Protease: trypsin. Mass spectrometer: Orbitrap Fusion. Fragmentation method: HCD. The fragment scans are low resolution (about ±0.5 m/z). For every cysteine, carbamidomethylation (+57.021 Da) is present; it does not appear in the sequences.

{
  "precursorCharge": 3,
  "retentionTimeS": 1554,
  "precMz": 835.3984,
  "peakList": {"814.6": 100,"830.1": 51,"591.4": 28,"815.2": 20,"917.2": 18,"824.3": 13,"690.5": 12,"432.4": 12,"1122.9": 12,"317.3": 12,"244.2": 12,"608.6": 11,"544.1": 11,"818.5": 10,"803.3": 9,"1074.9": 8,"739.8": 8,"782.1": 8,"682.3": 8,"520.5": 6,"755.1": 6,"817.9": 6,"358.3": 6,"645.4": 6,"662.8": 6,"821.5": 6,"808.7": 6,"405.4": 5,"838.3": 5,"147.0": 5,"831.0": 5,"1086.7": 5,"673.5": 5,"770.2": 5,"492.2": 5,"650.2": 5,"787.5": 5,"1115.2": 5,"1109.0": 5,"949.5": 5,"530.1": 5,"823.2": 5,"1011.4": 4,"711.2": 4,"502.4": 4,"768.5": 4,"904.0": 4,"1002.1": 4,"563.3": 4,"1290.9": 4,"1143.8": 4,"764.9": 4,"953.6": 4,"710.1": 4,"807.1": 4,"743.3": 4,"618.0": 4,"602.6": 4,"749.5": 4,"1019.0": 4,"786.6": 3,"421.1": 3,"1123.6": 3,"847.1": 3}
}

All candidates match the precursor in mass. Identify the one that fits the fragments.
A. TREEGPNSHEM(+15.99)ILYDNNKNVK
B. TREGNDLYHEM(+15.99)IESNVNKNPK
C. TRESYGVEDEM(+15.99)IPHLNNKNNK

B.

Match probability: 0.98
Labelled peaks:
mz,ion
147.0,y1
244.2,y2
358.3,y3
544.1,b9++
608.6,b10++
710.1,y12++
803.3,b13++
949.5,b8
1086.7,b9